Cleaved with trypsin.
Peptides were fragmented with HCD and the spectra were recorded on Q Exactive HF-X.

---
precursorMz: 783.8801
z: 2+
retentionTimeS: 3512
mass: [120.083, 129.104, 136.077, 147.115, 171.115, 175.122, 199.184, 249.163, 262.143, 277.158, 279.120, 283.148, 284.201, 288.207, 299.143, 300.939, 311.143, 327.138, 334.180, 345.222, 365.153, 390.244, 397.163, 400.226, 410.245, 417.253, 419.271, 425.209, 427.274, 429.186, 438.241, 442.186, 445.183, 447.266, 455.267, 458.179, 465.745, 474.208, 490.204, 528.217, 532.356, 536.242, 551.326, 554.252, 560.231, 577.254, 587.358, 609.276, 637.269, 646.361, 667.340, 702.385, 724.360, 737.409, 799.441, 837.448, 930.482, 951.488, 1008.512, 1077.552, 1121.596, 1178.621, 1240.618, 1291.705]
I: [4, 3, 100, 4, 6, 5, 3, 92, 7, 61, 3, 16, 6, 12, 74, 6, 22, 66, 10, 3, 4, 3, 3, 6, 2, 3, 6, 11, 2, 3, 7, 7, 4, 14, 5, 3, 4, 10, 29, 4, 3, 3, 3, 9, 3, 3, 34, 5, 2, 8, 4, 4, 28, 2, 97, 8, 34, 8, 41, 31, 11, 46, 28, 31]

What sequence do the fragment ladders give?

Neutral mass 1565.746 Da (precursor m/z 783.8801, 2+).

y ions, from the C-terminus, starting at water plus a proton (19.018):
y1 175.122: +156.104 = R
y2 288.207: +113.085 = L/I
y3 417.253: +129.046 = E
y5 587.358: +170.105 = a gap that could be A + V, or G + L/I
y6 702.385: +115.027 = maybe D
y7 799.441: +97.056 = P
y8 930.482: +131.041 = M
y9 1077.552: +147.070 = F
y10 1240.618: +163.066 = Y
Step from the last y ion to MH+: 326.13 = maybe Y + Y

b ladder from the N-terminus, baseline proton = 1.007:
b2 327.138: +326.131 = maybe Y + Y
b3 490.204: +163.066 = Y
b4 637.269: +147.065 = F

Partial sequence: <326.131>YFMP<115.027><170.105>ELR. Any L could be I.

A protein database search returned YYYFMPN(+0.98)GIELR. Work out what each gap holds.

326.131 Da is YY, whose residues add up to 326.127.
115.027 Da is N(+0.98), whose residues add up to 115.027.
170.105 Da is GI, whose residues add up to 170.106.
The peptide's calculated mass is 1565.722 Da.

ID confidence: confident
Identified fragments: {"immonium F": 120.08, "immonium Y": 136.08, "int. GI": 171.12, "y1": 175.12, "int. FM": 279.12, "int. YF-CO": 283.15, "y2": 288.21, "a2": 299.14, "int. YF": 311.14, "b2": 327.14, "y7++": 400.23, "y3": 417.25, "int. YFM": 442.19, "y8++": 465.75, "int. YYF": 474.21, "b3": 490.20, "y5": 587.36, "a4": 609.28, "b4": 637.27, "y6": 702.39, "y7": 799.44, "y8": 930.48, "y9": 1077.55, "y10": 1240.62}